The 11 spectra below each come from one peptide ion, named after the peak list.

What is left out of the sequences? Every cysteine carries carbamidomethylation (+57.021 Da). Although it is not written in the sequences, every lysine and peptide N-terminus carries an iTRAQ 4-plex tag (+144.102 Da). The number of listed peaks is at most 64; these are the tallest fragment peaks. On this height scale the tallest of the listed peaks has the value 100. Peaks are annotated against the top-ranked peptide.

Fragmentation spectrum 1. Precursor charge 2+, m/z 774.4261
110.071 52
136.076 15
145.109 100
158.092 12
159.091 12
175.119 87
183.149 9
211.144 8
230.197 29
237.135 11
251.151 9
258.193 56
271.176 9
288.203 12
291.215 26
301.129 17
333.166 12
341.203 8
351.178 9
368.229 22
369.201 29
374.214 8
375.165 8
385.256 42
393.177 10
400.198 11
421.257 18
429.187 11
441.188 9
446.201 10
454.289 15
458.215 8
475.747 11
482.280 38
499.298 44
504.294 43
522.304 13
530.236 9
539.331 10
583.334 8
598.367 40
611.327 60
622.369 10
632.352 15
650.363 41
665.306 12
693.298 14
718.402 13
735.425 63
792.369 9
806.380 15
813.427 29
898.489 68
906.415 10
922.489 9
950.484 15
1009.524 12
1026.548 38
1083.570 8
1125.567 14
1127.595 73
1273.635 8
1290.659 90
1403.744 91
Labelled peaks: y1 +R at 175.119; y2 +L at 288.203; y3 +P at 385.256; y4 +N at 499.298; y5 +V at 598.367; y6 +H at 735.425; y7 +Y at 898.489; y8 +Q at 1026.548; y9 +T at 1127.595; y10 +Y at 1290.659; b1 +L at 258.193; b2 +Y at 421.257; b3 +T at 522.304; b4 +Q at 650.363; b5 +Y at 813.427; b6 +H at 950.484; b6++ at 475.747; y1-NH3 at 158.092; y2-NH3 at 271.176; y3-NH3 at 368.229; y6-NH3 at 718.402; y8-NH3 at 1009.524; y10-NH3 at 1273.635; b3-H2O at 504.294; b4-H2O at 632.352; a1 at 230.197; a4 at 622.369; a6 at 922.489; internal-PL-CO at 183.149; internal-PL at 211.144; internal-HV at 237.135; internal-YH at 301.129; internal-HVN at 351.178; internal-YTQ-H2O at 375.165; internal-YTQ at 393.177; internal-YHV at 400.198; internal-QYH at 429.187; internal-TQYH at 530.236; imm(H) at 110.071; imm(Y) at 136.076; whole tag at 145.109
Rank 1: LYTQYHVNPLR [confident]

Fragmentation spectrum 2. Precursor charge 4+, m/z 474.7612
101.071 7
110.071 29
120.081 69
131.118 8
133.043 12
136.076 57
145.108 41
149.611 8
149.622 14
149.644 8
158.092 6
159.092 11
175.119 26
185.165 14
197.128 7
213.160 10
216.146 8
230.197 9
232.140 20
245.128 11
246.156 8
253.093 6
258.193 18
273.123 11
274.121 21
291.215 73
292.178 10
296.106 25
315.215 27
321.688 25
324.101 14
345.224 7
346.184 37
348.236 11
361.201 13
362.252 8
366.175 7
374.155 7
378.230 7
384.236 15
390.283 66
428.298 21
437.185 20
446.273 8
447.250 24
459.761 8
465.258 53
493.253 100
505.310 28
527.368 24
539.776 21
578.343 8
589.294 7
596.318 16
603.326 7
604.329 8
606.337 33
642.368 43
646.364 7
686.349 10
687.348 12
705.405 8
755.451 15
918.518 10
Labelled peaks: y1 +K at 291.215; y2 +V at 390.283; y3 +D at 505.310; y4 +H at 642.368; y4++ at 321.688; y5 +L at 755.451; y5++ at 378.230; y6 +Y at 918.518; y6++ at 459.761; y7++ +C at 539.776; y8++ +L at 596.318; b1 +S at 232.140; b2 +N at 346.184; b3 +F at 493.253; b4 +L at 606.337; b5 +V at 705.405; a3 at 465.258; a4 at 578.343; internal-LV-CO at 185.165; internal-LV at 213.160; internal-HD at 253.093; internal-LC at 274.121; internal-CY-CO at 296.106; internal-CY at 324.101; internal-LHD at 366.175; internal-LCY at 437.185; imm(H) at 110.071; imm(F) at 120.081; imm(C(cam)) at 133.043; imm(Y) at 136.076; whole tag at 145.108
Rank 1: SNFLVLCYLHDVK [confident]

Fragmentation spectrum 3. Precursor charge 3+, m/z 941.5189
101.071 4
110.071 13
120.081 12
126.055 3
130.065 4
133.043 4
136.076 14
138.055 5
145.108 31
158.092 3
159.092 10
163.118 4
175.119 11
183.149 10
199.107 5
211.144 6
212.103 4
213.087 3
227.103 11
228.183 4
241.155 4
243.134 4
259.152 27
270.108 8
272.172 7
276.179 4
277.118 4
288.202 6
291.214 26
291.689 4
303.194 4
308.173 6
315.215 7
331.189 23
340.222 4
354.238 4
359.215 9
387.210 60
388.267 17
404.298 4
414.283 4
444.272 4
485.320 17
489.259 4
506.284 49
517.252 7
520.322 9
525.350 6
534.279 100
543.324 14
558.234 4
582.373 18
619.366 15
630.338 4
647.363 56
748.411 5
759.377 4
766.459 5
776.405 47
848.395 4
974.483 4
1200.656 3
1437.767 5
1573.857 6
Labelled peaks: y1 +K at 291.214; y2 +P at 388.267; y3 +P at 485.320; y4 +P at 582.373; y4++ at 291.689; b2 +GI at 315.215; b4 +PL at 525.350; whole tag at 145.108
Rank 1: GIPLPTGDTSPEPELLPGDPLPPPK [fairly confident]

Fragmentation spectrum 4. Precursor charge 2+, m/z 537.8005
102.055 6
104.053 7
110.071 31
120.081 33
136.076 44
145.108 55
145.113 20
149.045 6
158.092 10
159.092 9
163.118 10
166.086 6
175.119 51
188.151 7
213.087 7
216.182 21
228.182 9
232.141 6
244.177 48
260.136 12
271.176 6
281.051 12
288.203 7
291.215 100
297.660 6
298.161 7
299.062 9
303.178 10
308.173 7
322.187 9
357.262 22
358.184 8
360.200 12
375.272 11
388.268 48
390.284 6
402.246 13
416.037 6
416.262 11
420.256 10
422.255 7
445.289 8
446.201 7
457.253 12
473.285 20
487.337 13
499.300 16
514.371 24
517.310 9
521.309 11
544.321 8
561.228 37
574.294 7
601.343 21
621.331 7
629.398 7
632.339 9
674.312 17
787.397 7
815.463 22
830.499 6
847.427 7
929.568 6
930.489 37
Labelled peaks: y1 +R at 175.119; y2 +L at 288.203; y4 +II at 514.371; y5 +D at 629.398; y7 +GE at 815.463; b1 +D at 260.136; b3 +GE at 446.201; b4 +D at 561.228; b5 +I at 674.312; b6 +I at 787.397; y1-NH3 at 158.092; y2-NH3 at 271.176; a1 at 232.141; imm(E) at 102.055; whole tag at 145.108
Rank 1: DGEDIILR [confident]

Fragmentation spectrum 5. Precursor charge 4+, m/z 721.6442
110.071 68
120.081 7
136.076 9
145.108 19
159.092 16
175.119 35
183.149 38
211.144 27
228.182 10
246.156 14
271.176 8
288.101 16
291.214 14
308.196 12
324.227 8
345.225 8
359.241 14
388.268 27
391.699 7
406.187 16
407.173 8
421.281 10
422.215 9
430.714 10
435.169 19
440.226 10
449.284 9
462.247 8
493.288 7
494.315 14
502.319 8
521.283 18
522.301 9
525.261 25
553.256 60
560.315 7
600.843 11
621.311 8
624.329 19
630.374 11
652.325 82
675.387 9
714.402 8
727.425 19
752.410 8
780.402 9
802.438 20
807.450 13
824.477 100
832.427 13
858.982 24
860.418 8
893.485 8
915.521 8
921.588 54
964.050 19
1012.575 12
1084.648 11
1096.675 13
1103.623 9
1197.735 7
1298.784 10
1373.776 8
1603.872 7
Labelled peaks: y1 +R at 175.119; y3 +GL at 345.225; y5 +WV at 630.374; y6 +P at 727.425; y7 +P at 824.477; y8 +K at 1096.675; y10 +NY at 1373.776; y12 +TE at 1603.872; y12++ at 802.438; y13++ +I at 858.982; y14++ +I at 915.521; y15++ +P at 964.050; y16++ +P at 1012.575; y16+++ at 675.387; b1 +T at 246.156; b2 +C at 406.187; b3 +F at 553.256; b4 +V at 652.325; b6 +AH at 860.418; b6++ at 430.714; y2-NH3 at 271.176; y7-NH3 at 807.450; a3 at 525.261; a4 at 624.329; a6 at 832.427; internal-PI-CO at 183.149; internal-PI at 211.144; internal-PPI at 308.196; internal-PII at 324.227; internal-CFV at 407.173; internal-PPII at 421.281; internal-PWVG at 440.226; imm(H) at 110.071; imm(F) at 120.081; imm(Y) at 136.076; imm(W) at 159.092; whole tag at 145.108
Rank 1: TCFVAHPPIITENYKPPWVGLR [confident]

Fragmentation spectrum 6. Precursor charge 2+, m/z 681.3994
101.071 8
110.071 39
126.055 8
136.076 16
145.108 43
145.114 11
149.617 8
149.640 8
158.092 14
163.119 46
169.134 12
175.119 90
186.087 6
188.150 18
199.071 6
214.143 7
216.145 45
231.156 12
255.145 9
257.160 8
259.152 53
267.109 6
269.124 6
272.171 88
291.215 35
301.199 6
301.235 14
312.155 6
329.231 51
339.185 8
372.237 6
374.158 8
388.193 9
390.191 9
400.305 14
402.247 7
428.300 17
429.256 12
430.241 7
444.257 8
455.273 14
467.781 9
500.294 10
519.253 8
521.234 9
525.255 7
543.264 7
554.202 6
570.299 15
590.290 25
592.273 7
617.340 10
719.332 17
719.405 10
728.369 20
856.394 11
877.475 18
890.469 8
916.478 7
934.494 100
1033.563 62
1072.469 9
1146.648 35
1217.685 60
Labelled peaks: y1 +R at 175.119; y7 at 719.405; y9 +GT at 877.475; y10 +G at 934.494; y11 +V at 1033.563; y12 +L at 1146.648; b1 +A at 216.145; b2 +L at 329.231; b3 +V at 428.300; y1-NH3 at 158.092; y2-NH3 at 257.160; y10-H2O at 916.478; a1 at 188.150; a2 at 301.235; a3 at 400.305; whole tag at 145.108
Rank 1: ALVGGTASTSVVR [confident]

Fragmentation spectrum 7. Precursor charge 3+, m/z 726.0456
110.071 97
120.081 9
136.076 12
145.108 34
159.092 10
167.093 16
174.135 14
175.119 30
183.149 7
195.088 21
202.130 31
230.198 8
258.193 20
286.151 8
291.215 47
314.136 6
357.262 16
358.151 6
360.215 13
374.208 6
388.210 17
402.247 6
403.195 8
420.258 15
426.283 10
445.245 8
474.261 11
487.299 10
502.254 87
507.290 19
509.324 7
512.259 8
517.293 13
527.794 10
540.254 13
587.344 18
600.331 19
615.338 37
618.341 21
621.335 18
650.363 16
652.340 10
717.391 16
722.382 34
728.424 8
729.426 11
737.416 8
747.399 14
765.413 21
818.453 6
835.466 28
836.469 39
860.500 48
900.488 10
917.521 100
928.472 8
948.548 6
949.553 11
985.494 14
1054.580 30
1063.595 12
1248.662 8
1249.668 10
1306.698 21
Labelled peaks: y1 +R at 175.119; y4 +ALQ at 487.299; y5 +Y at 650.363; y7 +PI at 860.500; y8 +G at 917.521; y9 +H at 1054.580; y9++ at 527.794; y11 +GH at 1248.662; b1 +I at 258.193; b2 +V at 357.262; b3 +C at 517.293; b4 +T at 618.341; b5 +F at 765.413; b6 +Y at 928.472; b7 +G at 985.494; y2-NH3 at 286.151; y8-NH3 at 900.488; b4-H2O at 600.331; b5-H2O at 747.399; a1 at 230.198; a5 at 737.416; internal-GH-CO at 167.093; internal-GH at 195.088; internal-YGH at 358.151; internal-PIY at 374.208; internal-PIYA at 445.245; imm(H) at 110.071; imm(F) at 120.081; imm(Y) at 136.076; whole tag at 145.108; y11 isotope at 1249.668
Rank 1: IVCTFYGHHGPIYALQR [confident]

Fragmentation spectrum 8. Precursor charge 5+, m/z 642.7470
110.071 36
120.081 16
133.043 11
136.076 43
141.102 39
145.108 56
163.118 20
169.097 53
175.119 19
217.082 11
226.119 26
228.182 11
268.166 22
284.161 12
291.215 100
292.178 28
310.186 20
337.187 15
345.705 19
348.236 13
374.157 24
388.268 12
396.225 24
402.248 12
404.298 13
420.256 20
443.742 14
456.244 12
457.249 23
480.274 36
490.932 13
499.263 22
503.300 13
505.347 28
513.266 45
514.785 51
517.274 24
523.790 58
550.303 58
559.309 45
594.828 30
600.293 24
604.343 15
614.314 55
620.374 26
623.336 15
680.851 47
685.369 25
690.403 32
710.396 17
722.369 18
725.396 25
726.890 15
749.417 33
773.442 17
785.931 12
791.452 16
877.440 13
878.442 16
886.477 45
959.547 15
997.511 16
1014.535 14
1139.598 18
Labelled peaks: y1 +K at 291.215; y2 +I at 404.298; y3 +T at 505.347; y4 +D at 620.374; y5 +E at 749.417; y6 +H at 886.477; y6++ at 443.742; y7 +Q at 1014.535; y12++ at 725.396; b4 at 690.403; b4++ at 345.705; b5 +T at 791.452; b5++ at 396.225; b7 +PA at 959.547; b7++ at 480.274; b8++ +S at 523.790; b9++ +A at 559.309; b10++ +A at 594.828; b11++ +G at 623.336; b12++ +D at 680.851; y7-NH3 at 997.511; y7-NH3++ at 499.263; b5-H2O at 773.442; b8-H2O++ at 514.785; b9-H2O++ at 550.303; b13-H2O++ at 722.369; internal-PA-CO at 141.102; internal-PA at 169.097; internal-DT at 217.082; internal-VPA at 268.166; internal-SVP at 284.161; internal-PAPA at 337.187; imm(H) at 110.071; whole tag at 145.108
Rank 1: TKGDTPASAAGDTLSVPAPAVQHEDTIK [confident]

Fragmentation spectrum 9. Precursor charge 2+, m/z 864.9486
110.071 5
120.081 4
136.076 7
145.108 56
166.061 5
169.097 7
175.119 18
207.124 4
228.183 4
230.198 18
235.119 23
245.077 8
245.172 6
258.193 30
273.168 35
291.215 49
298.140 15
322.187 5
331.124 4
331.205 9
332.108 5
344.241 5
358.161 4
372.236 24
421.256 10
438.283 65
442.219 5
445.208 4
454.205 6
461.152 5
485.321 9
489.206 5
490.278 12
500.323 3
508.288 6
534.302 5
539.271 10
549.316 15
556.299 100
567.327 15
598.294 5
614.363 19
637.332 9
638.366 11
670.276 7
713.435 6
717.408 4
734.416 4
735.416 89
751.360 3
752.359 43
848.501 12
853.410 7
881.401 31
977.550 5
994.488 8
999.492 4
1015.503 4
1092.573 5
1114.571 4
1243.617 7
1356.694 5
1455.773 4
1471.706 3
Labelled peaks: y1 +K at 291.215; y2 +F at 438.283; y3 +E at 567.327; y4 +A at 638.366; y5 +P at 735.416; y6 +L at 848.501; y7 +E at 977.550; y8 +D at 1092.573; y11 +YSE at 1471.706; b1 +L at 258.193; b2 +Y at 421.256; b3 +S at 508.288; b4 +E at 637.332; b5 +D at 752.359; b6 +E at 881.401; b7 +L at 994.488; y3-H2O at 549.316; y5-H2O at 717.408; b3-H2O at 490.278; a1 at 230.198; a6 at 853.410; internal-PA at 169.097; internal-ED at 245.077; internal-PAE at 298.140; internal-SED at 332.108; internal-DEL at 358.161; internal-PAEF at 445.208; internal-SEDE at 461.152; imm(F) at 120.081; imm(Y) at 136.076; whole tag at 145.108
Rank 1: LYSEDELPAEFK [confident]

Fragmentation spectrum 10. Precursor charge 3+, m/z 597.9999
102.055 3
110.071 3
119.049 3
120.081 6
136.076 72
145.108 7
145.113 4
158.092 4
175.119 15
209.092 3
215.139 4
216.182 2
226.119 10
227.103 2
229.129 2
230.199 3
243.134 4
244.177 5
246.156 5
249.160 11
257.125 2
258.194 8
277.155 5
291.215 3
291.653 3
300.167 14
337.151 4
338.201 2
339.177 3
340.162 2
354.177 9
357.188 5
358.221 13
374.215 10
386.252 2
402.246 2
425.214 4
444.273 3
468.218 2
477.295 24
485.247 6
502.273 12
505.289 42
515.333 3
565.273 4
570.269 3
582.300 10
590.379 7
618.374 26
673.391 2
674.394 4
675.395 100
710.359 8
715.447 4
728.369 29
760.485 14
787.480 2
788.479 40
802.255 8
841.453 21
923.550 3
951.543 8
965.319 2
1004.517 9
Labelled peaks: y1 +R at 175.119; y2 +A at 246.156; y3 +Q at 374.215; y4 +Q at 502.273; y5++ +P at 300.167; y6 +E at 728.369; y7 +L at 841.453; y8 +Y at 1004.517; b1 +V at 244.177; b2 +N at 358.221; b3 +F at 505.289; b4 +L at 618.374; b5 +G at 675.395; b6 +L at 788.479; b7 +Y at 951.543; y1-NH3 at 158.092; y2-NH3 at 229.129; y3-NH3 at 357.188; y4-NH3 at 485.247; y5-NH3 at 582.300; y5-NH3++ at 291.653; y6-H2O at 710.359; a1 at 216.182; a3 at 477.295; a4 at 590.379; a6 at 760.485; a7 at 923.550; internal-EP-H2O at 209.092; internal-LE-CO at 215.139; internal-PQ at 226.119; internal-EP at 227.103; internal-LE at 243.134; internal-LY-CO at 249.160; internal-QQ at 257.125; internal-LY at 277.155; internal-PQQ at 354.177; internal-PQQA at 425.214; imm(E) at 102.055; imm(F) at 120.081; imm(Y) at 136.076; whole tag at 145.108
Rank 1: VNFLGLYLEPQQAR [confident]

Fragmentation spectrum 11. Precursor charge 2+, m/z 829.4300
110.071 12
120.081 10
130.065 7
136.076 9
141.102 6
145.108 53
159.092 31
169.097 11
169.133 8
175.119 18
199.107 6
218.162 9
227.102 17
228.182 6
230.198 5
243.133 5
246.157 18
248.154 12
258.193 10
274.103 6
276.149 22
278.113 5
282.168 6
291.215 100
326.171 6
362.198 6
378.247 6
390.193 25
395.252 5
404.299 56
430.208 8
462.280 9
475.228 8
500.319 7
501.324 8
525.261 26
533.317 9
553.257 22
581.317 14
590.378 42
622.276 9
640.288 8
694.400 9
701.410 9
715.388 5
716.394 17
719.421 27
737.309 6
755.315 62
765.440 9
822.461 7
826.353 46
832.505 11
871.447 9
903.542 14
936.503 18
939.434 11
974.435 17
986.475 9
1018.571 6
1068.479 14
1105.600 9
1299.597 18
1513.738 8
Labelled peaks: y1 +K at 291.215; y2 +L at 404.299; y3 +W at 590.378; y4 +E at 719.421; y5 +I at 832.505; y6 +A at 903.542; y7 +D at 1018.571; y8 +S at 1105.600; b1 +M at 276.149; b2 +N at 390.193; b3 +Y at 553.257; b4 +S at 640.288; b5 +D at 755.315; b6 +A at 826.353; b7 +I at 939.434; b8 +E at 1068.479; y4-H2O at 701.410; b4-H2O at 622.276; b5-H2O at 737.309; a1 at 248.154; a2 at 362.198; a3 at 525.261; internal-IE at 243.133; internal-SDA at 274.103; internal-NY at 278.113; imm(Y) at 136.076; imm(W) at 159.092; whole tag at 145.108
Rank 1: MNYSDAIEWLK [confident]

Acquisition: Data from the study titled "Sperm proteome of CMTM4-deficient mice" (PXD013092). The sample was obtained from Mus musculus. Conditions of this sample: material: sperm; itraq mix: Cmtm4 knockout and wild type. Enzyme used for proteolysis: trypsin. Spectrometer: Q Exactive.